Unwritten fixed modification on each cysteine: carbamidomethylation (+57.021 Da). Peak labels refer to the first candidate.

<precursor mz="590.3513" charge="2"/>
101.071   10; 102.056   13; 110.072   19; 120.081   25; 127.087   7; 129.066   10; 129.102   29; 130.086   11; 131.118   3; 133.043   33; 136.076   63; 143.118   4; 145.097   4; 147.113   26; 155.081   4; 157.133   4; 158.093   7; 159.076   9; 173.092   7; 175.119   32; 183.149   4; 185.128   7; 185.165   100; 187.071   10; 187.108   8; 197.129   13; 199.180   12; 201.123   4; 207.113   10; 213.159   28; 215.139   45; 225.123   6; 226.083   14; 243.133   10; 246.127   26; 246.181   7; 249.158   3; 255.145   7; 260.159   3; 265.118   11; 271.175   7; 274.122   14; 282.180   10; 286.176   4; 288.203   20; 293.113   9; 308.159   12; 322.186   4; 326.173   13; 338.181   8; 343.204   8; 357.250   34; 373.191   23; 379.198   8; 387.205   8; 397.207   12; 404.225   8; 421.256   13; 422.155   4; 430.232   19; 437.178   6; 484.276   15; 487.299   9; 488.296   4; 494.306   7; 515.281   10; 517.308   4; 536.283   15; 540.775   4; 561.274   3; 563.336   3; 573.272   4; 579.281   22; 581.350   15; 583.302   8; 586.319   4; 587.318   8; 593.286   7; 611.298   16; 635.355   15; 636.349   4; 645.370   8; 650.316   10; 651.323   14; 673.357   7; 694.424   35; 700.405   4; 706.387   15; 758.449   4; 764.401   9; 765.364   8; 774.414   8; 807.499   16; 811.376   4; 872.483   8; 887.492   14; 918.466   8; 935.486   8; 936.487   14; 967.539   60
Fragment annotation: 147.113 = y1, 357.250 = y3, 494.306 = y4, 694.424 = y6, 967.539 = y8, 484.276 = y8++, 213.159 = b2, 373.191 = b3, 129.102 = y1-H2O, 130.086 = y1-NH3, 563.336 = y5-H2O, 185.165 = a2, 338.181 = int(LSH), 387.205 = int(ICI), 110.072 = immonium H, 133.043 = immonium C(cam)
Best candidate: VICILSHPIK
Match probability: 0.99
Modifications: only the fixed ones
Formula: C54H94N14O13S
Error: +3.0 ppm
Intensity explained: 33%
Cleavages seen: 6 of 9
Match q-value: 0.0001
From protein: Rab GDP dissociation inhibitor beta (GDI2, P50395)
Species: Homo sapiens
Residues whose order the peaks leave open: V1-I2, L5-S6, P8-I9

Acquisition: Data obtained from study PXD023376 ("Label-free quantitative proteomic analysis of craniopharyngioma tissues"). Species sampled: Homo sapiens. Experimental condition: material: tumor tissue; clinical group: papillary craniopharyngioma. The protein sample was treated with trypsin for digestion. Instrument used: Q Exactive Plus. Fragmentation used: HCD.